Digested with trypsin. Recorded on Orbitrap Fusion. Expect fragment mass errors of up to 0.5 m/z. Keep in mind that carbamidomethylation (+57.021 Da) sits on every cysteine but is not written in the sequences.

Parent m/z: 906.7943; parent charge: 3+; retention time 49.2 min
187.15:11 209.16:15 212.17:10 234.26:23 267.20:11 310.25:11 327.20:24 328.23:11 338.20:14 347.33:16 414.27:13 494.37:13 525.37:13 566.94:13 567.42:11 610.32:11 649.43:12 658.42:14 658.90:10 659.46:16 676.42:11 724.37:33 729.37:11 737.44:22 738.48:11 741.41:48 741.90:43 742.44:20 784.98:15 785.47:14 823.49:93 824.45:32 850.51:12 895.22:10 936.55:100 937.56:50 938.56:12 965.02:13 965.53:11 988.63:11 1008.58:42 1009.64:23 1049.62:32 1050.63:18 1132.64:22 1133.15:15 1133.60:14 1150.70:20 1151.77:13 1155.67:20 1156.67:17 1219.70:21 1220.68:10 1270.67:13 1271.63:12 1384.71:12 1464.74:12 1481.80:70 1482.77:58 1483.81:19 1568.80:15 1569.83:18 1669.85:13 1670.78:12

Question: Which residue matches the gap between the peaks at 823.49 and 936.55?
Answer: They sit 113.06 apart, and that matches leucine or isoleucine (L/I) (residue mass 113.08).

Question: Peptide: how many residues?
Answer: Its length is 25 residues.

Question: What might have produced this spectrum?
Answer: AHEITGDVLLTSPNDFTGLNEFLSK [0.99]

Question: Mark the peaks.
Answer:
- b2, 209.16
- y2, 234.26
- a3, 310.25
- b3, 338.20
- y3, 347.33
- y4, 494.37
- b10^2+, 525.37
- b13-H2O^2+, 658.90
- b7, 724.37
- y6, 737.44
- y6 M+1, 738.48
- y13^2+, 741.41
- y14^2+, 784.98
- b8, 823.49
- b8 M+1, 824.45
- y7, 850.51
- b9, 936.55
- b9 M+1, 937.56
- y9, 1008.58
- y9 M+1, 1009.64
- b10, 1049.62
- b10 M+1, 1050.63
- b11-H2O, 1132.64
- b11, 1150.70
- b11 M+1, 1151.77
- y10, 1155.67
- y10 M+1, 1156.67
- b12-H2O, 1219.70
- b12-H2O M+1, 1220.68
- y11, 1270.67
- y11 M+1, 1271.63
- y12, 1384.71
- y13-NH3, 1464.74
- y13, 1481.80
- y13 M+1, 1482.77
- y14, 1568.80
- y15, 1669.85
- y15 M+1, 1670.78